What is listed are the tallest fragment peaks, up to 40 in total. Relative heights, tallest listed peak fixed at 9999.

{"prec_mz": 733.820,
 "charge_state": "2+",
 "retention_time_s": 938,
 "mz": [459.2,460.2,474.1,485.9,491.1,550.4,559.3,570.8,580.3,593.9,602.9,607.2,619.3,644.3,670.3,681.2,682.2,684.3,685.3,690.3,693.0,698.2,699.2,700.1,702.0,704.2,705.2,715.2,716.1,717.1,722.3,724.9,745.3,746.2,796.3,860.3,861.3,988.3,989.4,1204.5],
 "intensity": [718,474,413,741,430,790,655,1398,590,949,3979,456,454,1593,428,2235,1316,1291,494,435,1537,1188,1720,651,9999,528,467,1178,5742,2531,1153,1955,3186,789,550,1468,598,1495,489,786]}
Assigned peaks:
- 459.2: y3
- 644.3: y5
- 745.3: y6
- 860.3: y7
- 988.3: y8
- 559.3: y9^2
- 1204.5: y10
- 602.9: y10^2
- 684.3: y11^2
- 607.2: b5
- 722.3: b6
- 593.9: y10-H2O^2
- 704.2: b6-H2O
- 724.9: precursor-H2O^2
- 746.2: y6 isotope
- 861.3: y7 isotope
- 989.4: y8 isotope
Best candidate: VYSEQDTGQM[+15.9949]HR (prob. 0.99)
PTMs: oxidation on M10
Formula: C59H91N19O23S
Theoretical neutral mass: 1465.6256 Da
Explained intensity: 38%
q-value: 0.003
Measured neutral mass: 1465.625 Da
Order not shown by the fragments: G8-Q9, M10-R12

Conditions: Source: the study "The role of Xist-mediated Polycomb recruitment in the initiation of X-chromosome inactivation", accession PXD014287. The sample was prepared from Mus musculus. The sample: strain: male embryonic stem cells, Xist-TetOP; material: differentiating embryonic stem cells; treatment: doxycycline (Xist induction); dose: 1.5 µg/ml; time: day 3 of differentiation; medium: LIF withdrawal differentiation medium (DMEM, 10% FBS); extract: Xist ChIRP pull-down, SDS-PAGE separated. Proteins were digested with trypsin. Which instrument? LTQ Orbitrap Velos. Expect fragment mass errors of up to 0.5 m/z.